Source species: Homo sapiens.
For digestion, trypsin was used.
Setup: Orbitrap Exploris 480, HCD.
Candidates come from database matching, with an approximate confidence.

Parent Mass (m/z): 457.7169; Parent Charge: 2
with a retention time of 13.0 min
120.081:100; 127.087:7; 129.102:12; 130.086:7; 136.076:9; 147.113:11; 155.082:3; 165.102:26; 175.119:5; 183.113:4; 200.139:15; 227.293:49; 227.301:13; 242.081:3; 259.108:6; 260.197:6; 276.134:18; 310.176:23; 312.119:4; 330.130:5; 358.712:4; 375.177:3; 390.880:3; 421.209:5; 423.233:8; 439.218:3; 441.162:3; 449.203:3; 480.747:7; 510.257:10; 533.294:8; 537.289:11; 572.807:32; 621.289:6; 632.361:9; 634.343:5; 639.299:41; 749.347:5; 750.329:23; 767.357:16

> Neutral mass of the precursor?
It comes to 913.419 Da, via (m/z − 1.00728) × 2.

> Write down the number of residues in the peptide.
It contains 7 residues.

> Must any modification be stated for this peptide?
None.

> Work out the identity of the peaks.
147.113 = y1 +K, 310.176 = y2 +Y, 439.218 = y3 +E, 510.257 = y4 +A, 639.299 = y5 +E, 767.357 = y6 +Q, 276.134 = b2 +FQ, 129.102 = y1-H2O, 130.086 = y1-NH3, 421.209 = y3-H2O, 621.289 = y5-H2O, 749.347 = y6-H2O, 750.329 = y6-NH3, 375.177 = y6-H2O++, 259.108 = b2-NH3, 449.203 = precursor-NH3++, 312.119 = int. EAE-H2O, 330.130 = int. EAE, 120.081 = immonium F, 136.076 = immonium Y

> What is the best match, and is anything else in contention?
FQEAEYK
Estimated probability: 0.99